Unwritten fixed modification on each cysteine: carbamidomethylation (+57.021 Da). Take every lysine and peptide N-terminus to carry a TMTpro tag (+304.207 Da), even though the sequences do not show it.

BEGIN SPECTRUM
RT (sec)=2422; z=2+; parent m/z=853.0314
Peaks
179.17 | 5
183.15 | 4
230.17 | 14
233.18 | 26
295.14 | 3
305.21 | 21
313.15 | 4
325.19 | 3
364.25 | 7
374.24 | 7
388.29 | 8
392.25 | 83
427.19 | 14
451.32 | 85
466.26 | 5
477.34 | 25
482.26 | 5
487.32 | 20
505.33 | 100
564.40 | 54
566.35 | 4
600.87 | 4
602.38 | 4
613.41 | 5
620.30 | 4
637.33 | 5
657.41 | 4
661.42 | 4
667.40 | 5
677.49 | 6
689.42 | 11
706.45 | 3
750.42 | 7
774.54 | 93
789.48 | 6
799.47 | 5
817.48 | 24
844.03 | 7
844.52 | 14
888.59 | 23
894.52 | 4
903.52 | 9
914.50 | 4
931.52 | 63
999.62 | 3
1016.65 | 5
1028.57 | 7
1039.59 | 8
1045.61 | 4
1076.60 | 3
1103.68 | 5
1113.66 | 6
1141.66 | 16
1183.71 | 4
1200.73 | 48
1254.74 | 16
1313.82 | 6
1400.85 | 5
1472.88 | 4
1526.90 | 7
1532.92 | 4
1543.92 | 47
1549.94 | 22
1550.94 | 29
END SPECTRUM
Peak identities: {"internal-PSQ-H2O": 295.14, "intact tag": 305.21, "internal-PSQ": 313.15, "internal-NPI": 325.19, "a1": 364.25, "b1": 392.25, "internal-PSQN": 427.19, "y1": 451.32, "a2": 477.34, "b2-H2O": 487.32, "b2": 505.33, "y2": 564.40, "y8(2+)": 600.87, "b3": 602.38, "internal-PSQNPI": 637.33, "y9(2+)": 657.41, "a4": 661.42, "y3": 677.49, "b4": 689.42, "y4": 774.54, "a5": 789.48, "b5-H2O": 799.47, "b5": 817.48, "precursor-H2O(2+)": 844.03, "precursor-NH3(2+)": 844.52, "y5": 888.59, "a6": 903.52, "b6-NH3": 914.50, "b6": 931.52, "y6-NH3": 999.62, "y6": 1016.65, "b7": 1028.57, "y7": 1103.68, "a8": 1113.66, "b8": 1141.66, "y8-NH3": 1183.71, "y8": 1200.73, "b9": 1254.74, "y9": 1313.82}
Peptide call: SLPSQNPILK (prob. 0.99)
PTMs: only the fixed ones | Theoretical neutral mass: 1704.0431 Da | Intensity explained: 77% | Cleavages seen: 9 of 9 | Protein: Serrate RNA effector molecule homolog (SRRT, Q9BXP5) | Position in protein: 550-559 | Organism: Homo sapiens | Precursor neutral mass: 1704.048 Da | Peptide ends: one end was not made by the enzyme | Order not fixed by the main ion series: none

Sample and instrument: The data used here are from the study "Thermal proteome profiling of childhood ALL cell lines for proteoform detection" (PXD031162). Source species: Homo sapiens. Sample conditions: material: cells; health: childhood B cell precursor acute lymphoblastic leukemia; extract: soluble protein after heat treatment; fraction: 57. Digestion was done with trypsin. Run on Q Exactive HF, fragmented with HCD.